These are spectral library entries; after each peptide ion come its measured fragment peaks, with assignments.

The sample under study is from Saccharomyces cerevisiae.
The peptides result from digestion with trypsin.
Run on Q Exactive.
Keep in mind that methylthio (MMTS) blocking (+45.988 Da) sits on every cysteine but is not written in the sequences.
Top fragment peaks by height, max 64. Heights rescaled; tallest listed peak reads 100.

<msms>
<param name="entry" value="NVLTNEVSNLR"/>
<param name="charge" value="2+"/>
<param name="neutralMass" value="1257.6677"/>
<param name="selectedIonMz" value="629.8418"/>
<masses>87.055 110.071 120.080 127.086 129.102 130.085 136.076 141.101 143.117 147.112 158.055 158.963 167.868 169.096 173.128 175.117 185.092 186.123 213.086 214.118 215.139 228.133 258.145 326.133 327.201 343.231 371.229 376.149 461.235 489.276 559.282 588.339 672.364 717.382 785.444 831.424 915.448 932.471 948.501 1028.527 1045.556 1063.522</masses>
<heights>5 5 5 5 11 4 8 5 6 6 4 4 3 12 4 10 4 100 10 45 4 4 5 3 16 3 9 10 4 14 35 14 14 4 10 26 4 60 10 6 62 12</heights>
<label>"a(1)" "" "" "" "" "" "" "" "" "" "" "" "" "" "" "y(1)" "" "a(2)" "" "b(2)" "internal LT" "internal NL" "" "" "b(3)" "" "" "" "" "y(4)" "" "y(5)" "" "y(6)" "" "y(7)" "y(8)-17" "y(8)" "" "y(9)-17" "y(9)" ""</label>
</msms>
Certainty: 99%

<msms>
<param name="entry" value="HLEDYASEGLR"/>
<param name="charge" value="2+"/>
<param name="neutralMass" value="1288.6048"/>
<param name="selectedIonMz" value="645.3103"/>
<masses>97.479 110.072 120.082 129.103 136.076 138.066 158.093 175.119 178.134 206.129 223.155 234.123 251.151 345.226 362.182 380.192 474.266 495.219 544.269 561.299 630.287 632.337 636.306 729.323 795.402 860.375 880.419 910.427 1021.452 1039.470 1152.553</masses>
<heights>5 100 2 2 3 10 2 15 5 3 82 2 75 12 19 3 2 9 2 7 2 12 7 2 33 5 3 25 9 95 45</heights>
<label>"" "immonium H" "" "" "immonium Y" "" "y(1)-17" "y(1)" "" "" "a(2)" "" "b(2)" "y(3)" "b(3)-18" "b(3)" "y(4)" "b(4)" "y(5)-17" "y(5)" "" "y(6)" "prec-18(2+)" "b(6)" "y(7)" "" "" "y(8)" "y(9)-18" "y(9)" "y(10)"</label>
</msms>
Certainty: 99%